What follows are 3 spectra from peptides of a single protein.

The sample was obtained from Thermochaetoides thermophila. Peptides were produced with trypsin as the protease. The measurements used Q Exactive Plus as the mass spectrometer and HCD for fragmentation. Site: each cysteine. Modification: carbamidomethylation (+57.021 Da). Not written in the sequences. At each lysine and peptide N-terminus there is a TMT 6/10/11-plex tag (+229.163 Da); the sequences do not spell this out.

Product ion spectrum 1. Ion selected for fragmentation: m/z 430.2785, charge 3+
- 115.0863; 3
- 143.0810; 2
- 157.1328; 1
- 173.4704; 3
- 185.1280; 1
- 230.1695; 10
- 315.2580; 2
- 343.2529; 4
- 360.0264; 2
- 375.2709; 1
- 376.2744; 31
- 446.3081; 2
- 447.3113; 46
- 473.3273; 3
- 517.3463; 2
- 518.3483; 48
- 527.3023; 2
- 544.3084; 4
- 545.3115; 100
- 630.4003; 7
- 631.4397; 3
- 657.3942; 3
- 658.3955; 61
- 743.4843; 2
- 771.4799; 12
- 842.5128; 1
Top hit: LSDLLAAK
Certainty: secure
Assigned peaks: 115.0863 internal AA-CO | 143.0810 internal AA | 157.1328 internal LA-CO | 185.1280 internal LA | 230.1695 whole tag | 315.2580 a(1)+ | 343.2529 b(1)+ | 376.2744 y(1)+ | 447.3113 y(2)+ | 518.3483 y(3)+ | 527.3023 b(3)-H2O+ | 545.3115 b(3)+ | 630.4003 a(4)+ | 658.3955 b(4)+ | 743.4843 a(5)+ | 771.4799 b(5)+ | 842.5128 b(6)+

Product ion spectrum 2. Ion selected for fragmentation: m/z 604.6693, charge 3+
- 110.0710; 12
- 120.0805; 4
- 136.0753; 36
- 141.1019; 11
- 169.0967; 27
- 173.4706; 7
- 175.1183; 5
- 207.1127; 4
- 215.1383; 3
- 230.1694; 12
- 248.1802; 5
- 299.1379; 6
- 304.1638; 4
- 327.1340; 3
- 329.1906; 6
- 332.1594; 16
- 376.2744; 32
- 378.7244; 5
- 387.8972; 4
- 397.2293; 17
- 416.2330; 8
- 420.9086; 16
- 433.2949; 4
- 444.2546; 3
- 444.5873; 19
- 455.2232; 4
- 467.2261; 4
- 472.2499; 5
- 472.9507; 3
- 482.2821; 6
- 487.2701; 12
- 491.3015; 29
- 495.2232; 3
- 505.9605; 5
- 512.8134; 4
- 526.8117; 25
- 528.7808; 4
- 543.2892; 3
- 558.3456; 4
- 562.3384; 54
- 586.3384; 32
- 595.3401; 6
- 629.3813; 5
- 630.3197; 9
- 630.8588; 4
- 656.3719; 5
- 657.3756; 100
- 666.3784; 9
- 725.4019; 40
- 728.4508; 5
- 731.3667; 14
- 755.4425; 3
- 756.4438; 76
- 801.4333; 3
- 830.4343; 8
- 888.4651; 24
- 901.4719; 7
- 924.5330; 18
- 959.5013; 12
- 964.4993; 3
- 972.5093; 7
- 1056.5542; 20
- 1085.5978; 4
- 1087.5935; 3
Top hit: ADAVAVPAYYADK
Certainty: secure
Assigned peaks: 136.0753 immonium Y | 141.1019 internal PA-CO | 169.0967 internal PA | 230.1694 whole tag | 299.1379 internal YY-CO | 327.1340 internal YY | 332.1594 internal PAY | 376.2744 y(1)+ | 416.2330 b(2)+ | 487.2701 b(3)+ | 491.3015 y(2)+ | 495.2232 internal PAYY | 528.7808 y(7)++ | 558.3456 a(4)+ | 562.3384 y(3)+ | 586.3384 b(4)+ | 629.3813 a(5)+ | 657.3756 b(5)+ | 725.4019 y(4)+ | 728.4508 a(6)+ | 756.4438 b(6)+ | 888.4651 y(5)+ | 924.5330 b(8)+ | 959.5013 y(6)+ | 1056.5542 y(7)+ | 1087.5935 b(9)+

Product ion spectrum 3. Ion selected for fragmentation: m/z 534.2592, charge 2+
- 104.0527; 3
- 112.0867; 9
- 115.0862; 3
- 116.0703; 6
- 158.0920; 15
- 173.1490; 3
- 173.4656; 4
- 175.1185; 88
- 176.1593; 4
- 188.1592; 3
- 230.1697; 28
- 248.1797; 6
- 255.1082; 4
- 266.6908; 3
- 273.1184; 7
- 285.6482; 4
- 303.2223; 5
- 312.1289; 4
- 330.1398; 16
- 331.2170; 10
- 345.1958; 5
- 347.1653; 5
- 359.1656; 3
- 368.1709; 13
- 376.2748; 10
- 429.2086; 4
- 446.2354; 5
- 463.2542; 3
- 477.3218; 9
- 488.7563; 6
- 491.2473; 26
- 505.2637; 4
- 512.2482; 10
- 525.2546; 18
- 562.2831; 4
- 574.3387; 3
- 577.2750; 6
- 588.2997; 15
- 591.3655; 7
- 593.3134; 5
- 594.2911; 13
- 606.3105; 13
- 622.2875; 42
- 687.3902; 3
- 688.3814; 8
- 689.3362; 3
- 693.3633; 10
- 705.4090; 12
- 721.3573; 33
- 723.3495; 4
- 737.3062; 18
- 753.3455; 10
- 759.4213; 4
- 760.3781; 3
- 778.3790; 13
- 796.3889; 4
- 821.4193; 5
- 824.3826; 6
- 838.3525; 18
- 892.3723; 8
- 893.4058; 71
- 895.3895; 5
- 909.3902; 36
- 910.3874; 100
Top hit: TCMVGDR
Certainty: secure
Assigned peaks: 104.0527 immonium M | 112.0867 immonium R-NH3 | 158.0920 y(1)-NH3+ | 175.1185 y(1)+ | 230.1697 whole tag | 273.1184 y(2)-NH3+ | 303.2223 a(1)+ | 330.1398 y(3)-NH3+ | 331.2170 b(1)+ | 347.1653 y(3)+ | 429.2086 y(4)-NH3+ | 446.2354 y(4)+ | 463.2542 a(2)+ | 491.2473 b(2)+ | 525.2546 parent-H2O++ | 577.2750 y(5)+ | 594.2911 a(3)+ | 622.2875 b(3)+ | 693.3633 a(4)+ | 721.3573 b(4)+ | 737.3062 y(6)+ | 778.3790 b(5)+ | 893.4058 b(6)+

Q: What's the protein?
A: 4-nitrophenylphosphatase (CTHT_0025390, G0S5Y7, Chaetomium thermophilum).

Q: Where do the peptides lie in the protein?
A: TCMVGDR (218-224), ADAVAVPAYYADK (256-268), LSDLLAAK (269-276).

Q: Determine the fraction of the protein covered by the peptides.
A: Of 277 residues, they cover 28 (10%).